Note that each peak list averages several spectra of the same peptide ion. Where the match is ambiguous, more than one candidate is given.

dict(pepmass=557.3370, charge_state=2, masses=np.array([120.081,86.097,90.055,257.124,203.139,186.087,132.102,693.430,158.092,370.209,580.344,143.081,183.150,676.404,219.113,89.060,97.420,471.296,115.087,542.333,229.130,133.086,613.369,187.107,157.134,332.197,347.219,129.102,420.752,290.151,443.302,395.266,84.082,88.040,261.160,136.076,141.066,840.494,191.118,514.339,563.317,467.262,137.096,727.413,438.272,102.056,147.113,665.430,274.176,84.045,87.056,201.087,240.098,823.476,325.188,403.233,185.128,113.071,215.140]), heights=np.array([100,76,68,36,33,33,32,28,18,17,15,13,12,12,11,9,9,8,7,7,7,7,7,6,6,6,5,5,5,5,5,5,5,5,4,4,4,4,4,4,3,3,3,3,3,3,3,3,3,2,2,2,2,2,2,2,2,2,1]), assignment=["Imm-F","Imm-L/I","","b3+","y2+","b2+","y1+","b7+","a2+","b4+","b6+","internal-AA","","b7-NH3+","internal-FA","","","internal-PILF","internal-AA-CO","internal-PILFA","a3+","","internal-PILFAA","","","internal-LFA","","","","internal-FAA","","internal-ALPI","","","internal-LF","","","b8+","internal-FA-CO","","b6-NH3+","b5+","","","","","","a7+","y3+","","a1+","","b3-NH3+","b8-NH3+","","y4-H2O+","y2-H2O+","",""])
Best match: NAALPILFAAL - confident, 99%
Modified residues: none; Elemental formula: C54H88N12O13; Calculated mass: 1112.6594 Da; Bonds covered: 9 of 10; Source protein: UDP-N-acetylglucosamine 1-carboxyvinyltransferase (murA, P0A749)

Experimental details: The sample material stems from Escherichia coli. The technique used to fragment the peptides was HCD.